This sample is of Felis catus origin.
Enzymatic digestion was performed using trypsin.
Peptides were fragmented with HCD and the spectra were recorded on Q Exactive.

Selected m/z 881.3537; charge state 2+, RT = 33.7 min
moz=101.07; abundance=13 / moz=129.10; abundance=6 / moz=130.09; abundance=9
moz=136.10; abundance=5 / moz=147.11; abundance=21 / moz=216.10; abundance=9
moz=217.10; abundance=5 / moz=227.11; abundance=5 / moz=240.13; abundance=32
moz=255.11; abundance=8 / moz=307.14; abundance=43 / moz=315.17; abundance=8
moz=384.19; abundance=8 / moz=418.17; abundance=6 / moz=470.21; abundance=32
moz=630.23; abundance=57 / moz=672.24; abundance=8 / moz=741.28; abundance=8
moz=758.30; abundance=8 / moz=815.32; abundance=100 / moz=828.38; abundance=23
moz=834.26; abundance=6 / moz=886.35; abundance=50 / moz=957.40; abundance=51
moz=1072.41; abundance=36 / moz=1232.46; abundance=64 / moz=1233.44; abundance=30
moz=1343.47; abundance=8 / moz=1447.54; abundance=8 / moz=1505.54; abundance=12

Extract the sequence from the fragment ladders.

The neutral mass calculated from the precursor m/z 881.3537 and charge 2+ is 1760.693 Da.

y ions read from the C-terminal end; the starting point is water plus a proton (19.018):
y1 147.11: +128.09 = K
y2 307.14: +160.03 = C(+57.02)
y3 470.21: +163.07 = Y
y4 630.23: +160.02 = C(+57.02)
y5 758.30: +128.07 = Q
y6 815.32: +57.02 = G
y7 886.35: +71.03 = A
y8 957.40: +71.05 = A
y9 1072.41: +115.01 = D
y10 1232.46: +160.05 = C(+57.02)
y12 1447.54: +215.08 = a gap that could be N + T, or Q + S
Last y ion to MH+: 314.16 = a gap that could be K + W

The steps fix [314.16][215.08]C(+57.02)DAAGQC(+57.02)YC(+57.02)K, where a mass stands for residues that they leave open.

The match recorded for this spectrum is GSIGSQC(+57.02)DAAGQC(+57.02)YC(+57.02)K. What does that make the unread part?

GSIG weighs 314.159, for the gap of 314.16.
SQ weighs 215.091, for the gap of 215.08.
Total: 1760.692 Da calculated, 1760.693 Da from the precursor.

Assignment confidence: 99%
Ion assignments:
815.32: y6
1232.46: y10
630.23: y4
957.40: y8
886.35: y7
307.14: y2
1072.41: y9
470.21: y3
240.13: b3-H2O
147.11: y1
101.07: Imm-Q
216.10: internal SQ
130.09: y1-NH3
741.28: y5-NH3
1447.54: y12
758.30: y5
1343.47: y11-NH3
315.17: b4
384.19: b5-H2O
672.24: y11-NH3 2+
129.10: y1-H2O